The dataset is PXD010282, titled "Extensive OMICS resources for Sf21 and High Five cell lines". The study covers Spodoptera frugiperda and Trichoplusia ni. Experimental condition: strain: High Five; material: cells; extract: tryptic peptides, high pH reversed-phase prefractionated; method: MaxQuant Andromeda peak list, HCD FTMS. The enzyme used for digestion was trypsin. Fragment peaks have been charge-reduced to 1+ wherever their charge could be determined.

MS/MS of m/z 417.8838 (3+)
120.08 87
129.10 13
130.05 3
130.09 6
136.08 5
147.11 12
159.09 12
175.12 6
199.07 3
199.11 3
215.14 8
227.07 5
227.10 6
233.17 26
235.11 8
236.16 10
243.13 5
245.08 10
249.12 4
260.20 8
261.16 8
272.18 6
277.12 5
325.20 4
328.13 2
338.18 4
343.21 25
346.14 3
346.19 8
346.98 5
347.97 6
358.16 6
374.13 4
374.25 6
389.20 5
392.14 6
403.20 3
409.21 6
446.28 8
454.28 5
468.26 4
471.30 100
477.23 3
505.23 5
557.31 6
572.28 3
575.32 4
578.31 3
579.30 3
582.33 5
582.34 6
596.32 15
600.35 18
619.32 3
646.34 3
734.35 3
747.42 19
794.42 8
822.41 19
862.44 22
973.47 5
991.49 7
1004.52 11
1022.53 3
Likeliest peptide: FLEDFEPARK
Confidence in the match: 99%
Formula: C58H86N14O17 | Matched intensity: 63%
Fragment matches: 471.30 = y4; 120.08 = imm(F); 233.17 = a2; 862.44 = y7; 747.42 = y6; 600.35 = y5; 129.10 = y1-H2O; 147.11 = y1; 245.08 = internal ED; 236.16 = y4(2+); 261.16 = b2; 215.14 = internal LE-CO; 991.49 = y8; 358.16 = internal LED; 374.25 = y3; 130.09 = y1-NH3; 227.10 = internal EP; 973.47 = y8-H2O; 243.13 = internal LE; 505.23 = b4; 582.33 = y5-H2O; 227.07 = internal ED-H2O; 454.28 = y4-NH3; 277.12 = internal FE; 325.20 = internal PAR; 249.12 = internal FE-CO; 199.11 = internal EP-CO